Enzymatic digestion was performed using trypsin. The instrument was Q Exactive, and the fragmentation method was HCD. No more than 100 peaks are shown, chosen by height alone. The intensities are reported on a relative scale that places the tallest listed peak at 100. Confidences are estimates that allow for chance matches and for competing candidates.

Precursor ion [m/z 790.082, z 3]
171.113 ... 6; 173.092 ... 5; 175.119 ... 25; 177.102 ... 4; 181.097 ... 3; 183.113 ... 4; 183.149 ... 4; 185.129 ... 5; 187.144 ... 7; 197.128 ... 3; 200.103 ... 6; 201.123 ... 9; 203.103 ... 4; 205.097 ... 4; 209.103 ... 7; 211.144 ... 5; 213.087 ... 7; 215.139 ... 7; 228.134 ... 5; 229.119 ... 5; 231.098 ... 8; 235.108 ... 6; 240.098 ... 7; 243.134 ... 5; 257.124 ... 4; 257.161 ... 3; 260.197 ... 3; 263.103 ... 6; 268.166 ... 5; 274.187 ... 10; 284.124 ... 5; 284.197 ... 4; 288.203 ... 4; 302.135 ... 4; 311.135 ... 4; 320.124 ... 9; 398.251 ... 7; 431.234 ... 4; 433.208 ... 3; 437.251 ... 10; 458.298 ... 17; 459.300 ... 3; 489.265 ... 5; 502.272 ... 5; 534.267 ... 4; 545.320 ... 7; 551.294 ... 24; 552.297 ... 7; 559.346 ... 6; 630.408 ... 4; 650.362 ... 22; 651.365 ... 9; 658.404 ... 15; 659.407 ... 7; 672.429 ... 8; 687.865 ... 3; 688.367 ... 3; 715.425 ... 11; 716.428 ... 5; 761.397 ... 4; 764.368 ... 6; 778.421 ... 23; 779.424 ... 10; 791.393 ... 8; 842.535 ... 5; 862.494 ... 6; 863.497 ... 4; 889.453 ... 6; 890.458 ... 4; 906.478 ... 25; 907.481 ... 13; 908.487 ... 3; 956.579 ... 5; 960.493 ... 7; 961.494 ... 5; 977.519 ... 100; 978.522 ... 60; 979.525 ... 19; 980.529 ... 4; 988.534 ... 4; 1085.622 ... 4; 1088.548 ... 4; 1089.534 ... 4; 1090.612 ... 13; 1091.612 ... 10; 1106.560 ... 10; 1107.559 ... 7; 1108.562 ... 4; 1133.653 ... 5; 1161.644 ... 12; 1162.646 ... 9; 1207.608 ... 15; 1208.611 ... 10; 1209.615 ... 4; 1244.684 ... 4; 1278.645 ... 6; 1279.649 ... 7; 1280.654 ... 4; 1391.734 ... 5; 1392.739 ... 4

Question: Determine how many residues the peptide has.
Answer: 20 residues long.

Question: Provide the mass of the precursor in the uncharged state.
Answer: 2367.224 Da, calculated as (m/z − 1.00728) × 3.

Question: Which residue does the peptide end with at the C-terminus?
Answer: Arginine, R.

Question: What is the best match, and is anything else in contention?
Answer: RLQFLGFDIATEAQQVNYVR 0.99

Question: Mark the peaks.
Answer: int(LG) 171.113, int(AT) 173.092, y1 175.119, int(GF-CO) 177.102, int(IA) 185.129, int(AQ) 200.103, int(DI-CO) 201.123, int(TE-CO) 203.103, int(GF) 205.097, int(TE-H2O) 213.087, int(QV) 228.134, int(DI) 229.119, int(TE) 231.098, int(FD-CO) 235.108, int(QQ) 257.124, y2-NH3 257.161, int(FD) 263.103, y2 274.187, int(ATE-H2O) 284.124, int(ATE) 302.135, int(GFD) 320.124, b3 398.251, int(LGFD) 433.208, y3 437.251, b8(2+) 489.265, y4-NH3 534.267, b4 545.320, y4 551.294, y4+i 552.297, a5 630.408, y5 650.362, y5+i 651.365, b5 658.404, b5+i 659.407, b6 715.425, b6+i 716.428, y6-NH3 761.397, y6 778.421, y6+i 779.424, b7 862.494, b7+i 863.497, y7-NH3 889.453, y7-NH3+i 890.458, y7 906.478, y7+i 907.481, y7+2i 908.487, b8-NH3 960.493, b8-NH3+i 961.494, b8 977.519, b8+i 978.522, b8+2i 979.525, b8+3i 980.529, y9-H2O 1088.548, y9-NH3 1089.534, b9 1090.612, b9+i 1091.612, y9 1106.560, y9+i 1107.559, y9+2i 1108.562, a10 1133.653, b10 1161.644, b10+i 1162.646, y10 1207.608, y10+i 1208.611, y10+2i 1209.615, b11-H2O 1244.684, y11 1278.645, y11+i 1279.649, y11+2i 1280.654, b12 1391.734, b12+i 1392.739

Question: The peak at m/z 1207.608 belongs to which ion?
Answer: Ion y10 is the peak at m/z 1207.608: the last 10 residues (TEAQQVNYVR), charge 1+.